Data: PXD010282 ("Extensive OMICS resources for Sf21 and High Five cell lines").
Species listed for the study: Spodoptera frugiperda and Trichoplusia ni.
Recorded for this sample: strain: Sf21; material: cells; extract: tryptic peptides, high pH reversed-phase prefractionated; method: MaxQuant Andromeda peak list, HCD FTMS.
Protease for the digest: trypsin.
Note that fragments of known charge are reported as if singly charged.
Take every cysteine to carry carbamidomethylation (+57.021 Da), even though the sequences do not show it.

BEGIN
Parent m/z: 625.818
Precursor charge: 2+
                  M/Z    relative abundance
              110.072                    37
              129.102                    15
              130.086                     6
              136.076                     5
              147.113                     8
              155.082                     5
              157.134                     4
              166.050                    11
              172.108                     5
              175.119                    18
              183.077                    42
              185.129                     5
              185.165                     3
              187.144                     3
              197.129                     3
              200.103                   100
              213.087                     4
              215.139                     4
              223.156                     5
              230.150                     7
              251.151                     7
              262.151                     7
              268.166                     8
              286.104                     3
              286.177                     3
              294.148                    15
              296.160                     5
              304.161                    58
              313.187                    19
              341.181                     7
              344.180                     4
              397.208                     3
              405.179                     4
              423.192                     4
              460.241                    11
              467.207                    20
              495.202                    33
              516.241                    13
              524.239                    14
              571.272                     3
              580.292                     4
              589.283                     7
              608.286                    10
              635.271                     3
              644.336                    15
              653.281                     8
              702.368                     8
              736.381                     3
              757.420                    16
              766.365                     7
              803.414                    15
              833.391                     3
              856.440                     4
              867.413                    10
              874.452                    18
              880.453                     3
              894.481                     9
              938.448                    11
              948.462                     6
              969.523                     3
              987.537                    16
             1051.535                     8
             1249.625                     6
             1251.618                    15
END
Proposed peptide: AQLATLETEM[Oxidation]K, very high, 99%
Calculated monoisotopic mass: 1249.6224 Da; Backbone bonds with an ion: 9 of 10; Residues whose order the peaks leave open: A1-Q2
Fragment ions: y1-H2O at 129.102 | y1-NH3 at 130.086 | y1 at 147.113 | a2 at 172.108 | b2-NH3 at 183.077 | b2 at 200.103 | y2-CH4SO at 230.150 | int LAT-H2O at 268.166 | int LAT at 286.177 | y2 at 294.148 | b3-NH3 at 296.160 | b3 at 313.187 | int TLE at 344.180 | y3-H2O at 405.179 | y3 at 423.192 | y4-CH4SO at 460.241 | y4 at 524.239 | y5-CH4SO at 589.283 | y5-H2O at 635.271 | y5 at 653.281 | y6-CH4SO at 702.368 | y6 at 766.365 | y7-CH4SO at 803.414 | y7 at 867.413 | y8-CH4SO at 874.452 | y8 at 938.448 | y9-CH4SO at 987.537 | y9 at 1051.535